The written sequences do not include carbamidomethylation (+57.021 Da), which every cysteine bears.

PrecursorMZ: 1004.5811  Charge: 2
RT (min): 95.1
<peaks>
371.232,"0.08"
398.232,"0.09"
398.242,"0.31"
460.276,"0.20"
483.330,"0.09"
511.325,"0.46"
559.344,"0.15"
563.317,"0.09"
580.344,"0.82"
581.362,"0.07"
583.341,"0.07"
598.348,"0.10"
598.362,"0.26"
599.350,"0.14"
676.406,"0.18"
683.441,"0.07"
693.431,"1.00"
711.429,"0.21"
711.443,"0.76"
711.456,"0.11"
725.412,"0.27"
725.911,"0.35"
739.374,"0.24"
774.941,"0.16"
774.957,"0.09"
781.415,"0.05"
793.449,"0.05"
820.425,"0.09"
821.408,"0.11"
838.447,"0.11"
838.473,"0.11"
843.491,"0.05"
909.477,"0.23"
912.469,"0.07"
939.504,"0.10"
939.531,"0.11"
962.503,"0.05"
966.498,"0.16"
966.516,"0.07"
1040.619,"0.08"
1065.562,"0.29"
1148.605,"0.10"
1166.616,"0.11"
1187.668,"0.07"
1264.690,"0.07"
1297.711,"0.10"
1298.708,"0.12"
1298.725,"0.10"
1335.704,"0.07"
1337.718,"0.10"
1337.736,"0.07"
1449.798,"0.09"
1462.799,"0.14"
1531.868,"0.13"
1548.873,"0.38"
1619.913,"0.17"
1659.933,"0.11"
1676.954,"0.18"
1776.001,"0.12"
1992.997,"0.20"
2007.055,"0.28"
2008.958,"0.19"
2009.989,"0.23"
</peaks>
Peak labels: 460.276 y5 | 559.344 y6 +V | 843.491 y9 +GNL | 1297.711 y14 | 398.242 b4 | 511.325 b5 +I | 598.362 b6 +S | 711.443 b7 +L | 1449.798 b15 | 1548.873 b16 +V | 1619.913 b17 +A | 1676.954 b18 +G | 1776.001 b19 +V | 371.232 y4-H2O | 580.344 b6-H2O | 693.431 b7-H2O | 1531.868 b16-NH3 | 1659.933 b18-NH3 | 483.330 a5 | 683.441 a7 | 1298.708 y14 isotope | 1298.725 y14 isotope
Candidate peptides:
- IVNAISLPAQSAGNLVAGVTI (0.99)
PTMs: none
Chemical formula: C89H154N24O28
Calculated monoisotopic mass: 2007.1364 Da
Mass error: +5.6 ppm
Matched intensity: 51%
Precursor neutral mass: 2007.148 Da
Cleavage: one end was not made by the enzyme

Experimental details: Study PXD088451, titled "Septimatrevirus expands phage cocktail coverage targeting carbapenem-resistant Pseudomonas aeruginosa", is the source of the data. Septimatrevirus and Pbunavirus phages were isolated and characterized for host range against carbapenem-resistant Pseudomonas aeruginosa, cytotoxicity and cocktail stability. Proteomics was used to characterize a purified phage preparation (virion proteins); a single run is deposited. Proteins were cut into peptides with trypsin. Source instrument: timsTOF HT.